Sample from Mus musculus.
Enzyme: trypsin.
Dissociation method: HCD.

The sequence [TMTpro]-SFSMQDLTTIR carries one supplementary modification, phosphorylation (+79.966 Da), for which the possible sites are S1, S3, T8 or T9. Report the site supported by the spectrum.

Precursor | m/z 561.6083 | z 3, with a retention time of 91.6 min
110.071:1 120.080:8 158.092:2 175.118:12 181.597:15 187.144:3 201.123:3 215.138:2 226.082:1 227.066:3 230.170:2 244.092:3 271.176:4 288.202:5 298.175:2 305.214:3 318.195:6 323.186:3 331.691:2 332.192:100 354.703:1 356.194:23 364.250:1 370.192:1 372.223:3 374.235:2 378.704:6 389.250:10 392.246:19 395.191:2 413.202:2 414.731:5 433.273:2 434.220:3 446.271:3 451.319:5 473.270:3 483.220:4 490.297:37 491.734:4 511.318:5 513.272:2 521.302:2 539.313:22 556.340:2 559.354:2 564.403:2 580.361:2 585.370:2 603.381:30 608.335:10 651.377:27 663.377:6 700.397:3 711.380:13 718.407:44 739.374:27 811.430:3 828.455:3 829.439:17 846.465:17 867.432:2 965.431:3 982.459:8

Evidence: b1 at 392.246 and b2 at 539.313. Fits S3. Does not fit S1. With the modification on S3 there is a fit to y4 at 490.297, y5 at 603.381 and y6 at 718.407; with it on T8 there is not. Ion(s) y4 at 490.297, y5 at 603.381 and y6 at 718.407: match for S3, no match for T9. Result: site S3, [TMTpro]-SFS[Phospho]MQDLTTIR.

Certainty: confident, 99%
Annotation: 175.118 (y1) | 288.202 (y2) | 389.250 (y3) | 490.297 (y4) | 603.381 (y5) | 718.407 (y6) | 846.465 (y7) | 392.246 (b1) | 539.313 (b2) | 158.092 (y1-NH3) | 271.176 (y2-NH3) | 372.223 (y3-NH3) | 473.270 (y4-NH3) | 585.370 (y5-H2O) | 700.397 (y6-H2O) | 828.455 (y7-H2O) | 829.439 (y7-NH3) | 414.731 (y7-H2O++) | 521.302 (b2-H2O) | 608.335 (b3-H3PO4) | 739.374 (b4-H3PO4) | 867.432 (b5-H3PO4) | 982.459 (b6-H3PO4) | 364.250 (a1) | 511.318 (a2) | 187.144 (int(LT-CO)) | 215.138 (int(LT)) | 244.092 (int(QD)) | 120.080 (imm F) | 305.214 (intact tag)